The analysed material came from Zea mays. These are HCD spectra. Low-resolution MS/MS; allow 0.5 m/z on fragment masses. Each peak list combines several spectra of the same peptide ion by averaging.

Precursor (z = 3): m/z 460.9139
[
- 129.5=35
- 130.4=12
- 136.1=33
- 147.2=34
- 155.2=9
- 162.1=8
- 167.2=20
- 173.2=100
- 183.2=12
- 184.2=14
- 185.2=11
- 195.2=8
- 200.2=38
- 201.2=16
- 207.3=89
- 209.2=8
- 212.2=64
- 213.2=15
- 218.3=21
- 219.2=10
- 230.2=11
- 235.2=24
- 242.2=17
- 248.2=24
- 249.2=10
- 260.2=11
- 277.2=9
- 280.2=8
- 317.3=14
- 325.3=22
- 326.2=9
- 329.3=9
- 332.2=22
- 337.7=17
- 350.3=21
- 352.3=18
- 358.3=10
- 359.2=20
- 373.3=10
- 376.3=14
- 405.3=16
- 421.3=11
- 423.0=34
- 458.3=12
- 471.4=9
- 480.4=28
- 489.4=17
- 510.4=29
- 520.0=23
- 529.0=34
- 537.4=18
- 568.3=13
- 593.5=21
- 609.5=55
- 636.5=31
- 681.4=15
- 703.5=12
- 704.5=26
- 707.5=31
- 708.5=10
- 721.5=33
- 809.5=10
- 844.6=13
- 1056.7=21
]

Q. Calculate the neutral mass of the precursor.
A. In daltons, 1379.720, from (m/z − 1.00728) × 3.

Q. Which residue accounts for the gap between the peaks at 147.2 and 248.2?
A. The residue matching the gap of 101.0 is threonine (T), residue mass 101.0.

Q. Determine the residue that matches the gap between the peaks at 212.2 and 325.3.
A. gap=113.1; residue=leucine or isoleucine (L/I); residue mass=113.1

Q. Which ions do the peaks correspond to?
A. y(1) at 147.2, y(2) at 248.2, y(3) at 376.3, y(4) at 489.4, y(5) at 636.5, y(6) at 707.5, y(7) at 844.6, y(7)++ at 423.0, y(8)++ at 480.4, y(9) at 1056.7, y(9)++ at 529.0, b(2) at 212.2, b(3) at 325.3, b(5) at 537.4, b(6)++ at 337.7, b(7)++ at 373.3, y(2)-H2O at 230.2, y(3)-H2O at 358.3, y(3)-NH3 at 359.2, b(4)-NH3 at 405.3, a(2) at 184.2, y(4)-H2O or y(8)-H2O++ at 471.4, y(6) iso1 at 708.5

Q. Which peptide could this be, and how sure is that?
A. PNLPDHAFLQTK (0.99)

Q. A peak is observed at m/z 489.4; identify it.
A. Peak m/z 489.4 -> y(4): the last 4 residues (LQTK), charge 1+.

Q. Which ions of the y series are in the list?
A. y1, y2, y3, y4, y5, y6, y7, y8 and y9.